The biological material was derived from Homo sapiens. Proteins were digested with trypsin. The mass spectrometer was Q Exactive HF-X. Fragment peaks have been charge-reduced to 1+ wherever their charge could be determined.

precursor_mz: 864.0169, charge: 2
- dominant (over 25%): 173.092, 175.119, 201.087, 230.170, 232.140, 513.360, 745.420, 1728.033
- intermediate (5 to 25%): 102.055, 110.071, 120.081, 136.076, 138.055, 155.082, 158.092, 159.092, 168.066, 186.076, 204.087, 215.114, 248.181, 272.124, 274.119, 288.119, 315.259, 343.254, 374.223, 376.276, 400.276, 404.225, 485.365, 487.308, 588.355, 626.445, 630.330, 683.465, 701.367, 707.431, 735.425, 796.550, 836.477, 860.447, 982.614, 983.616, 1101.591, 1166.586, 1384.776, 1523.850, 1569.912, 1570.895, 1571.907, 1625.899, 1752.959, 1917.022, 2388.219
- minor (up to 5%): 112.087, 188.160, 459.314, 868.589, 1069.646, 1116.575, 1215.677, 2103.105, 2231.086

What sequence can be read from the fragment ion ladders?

Charge 2+ and m/z 864.0169 put the neutral mass of the precursor at 1726.019 Da.

y series, C-terminal residue first, counted from water plus a proton (19.018):
y1 175.119: +156.101 = R
y2 232.140: +57.021 = G
y 745.420: +513.280 = a gap (residues unknown)
y 860.447: +115.027 = possibly D
y 1101.591: +241.144 = perhaps L/I + Q (order unknown)
y 1384.776: +283.185 = a gap (residues unknown)
The gap from the last y ion to the whole peptide (MH+) is 342.25, which corresponds to L/I with the terminal +229.16

For the b series, read from the N-terminus and start from a proton (1.007):
b1 343.254: +342.247 = L/I with the terminal +229.16
b2 400.276: +57.022 = G
b3 513.360: +113.084 = L/I
b4 626.445: +113.085 = L/I
b5 683.465: +57.020 = G
b6 796.550: +113.085 = L/I
b 982.614: +186.064 = perhaps W, or A + D, or E + G (order unknown)
b 1069.646: +87.032 = S

Given the precursor mass, the b ion at 796.550 and the y ion at 860.447 break bonds that are 71.04 apart: A
Given the precursor mass, the b ion at 1069.646 and the y ion at 232.140 break bonds that are 426.25 apart: a gap (residues unknown)

Result: [TMT6plex]-LGLLGLA<115.027>S<426.25>GR, incomplete where a mass is shown. L = Leu or Ile.

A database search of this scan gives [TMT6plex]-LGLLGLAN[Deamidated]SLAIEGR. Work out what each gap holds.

115.027: N[Deamidated], 115.027 by calculation
426.25: LAIE, 426.248 by calculation
Calculated mass 1726.019 Da; observed 1726.019 Da.

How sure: 0.99
Peaks accounted for: 175.119 (y1 +R); 232.140 (y2 +G); 745.420 (y7); 860.447 (y8 +N[Deamidated]); 1101.591 (y11 +GLA); 1384.776 (y14 +GLL); 343.254 (b1 +[TMT6plex]-L); 400.276 (b2 +G); 513.360 (b3 +L); 626.445 (b4 +L); 683.465 (b5 +G); 796.550 (b6 +L); 982.614 (b8 +AN[Deamidated]); 1069.646 (b9 +S); 158.092 (y1-NH3); 215.114 (y2-NH3); 315.259 (a1); 485.365 (a3); 102.055 (Imm-E); 112.087 (Imm-R-NH3); 230.170 (cleaved tag)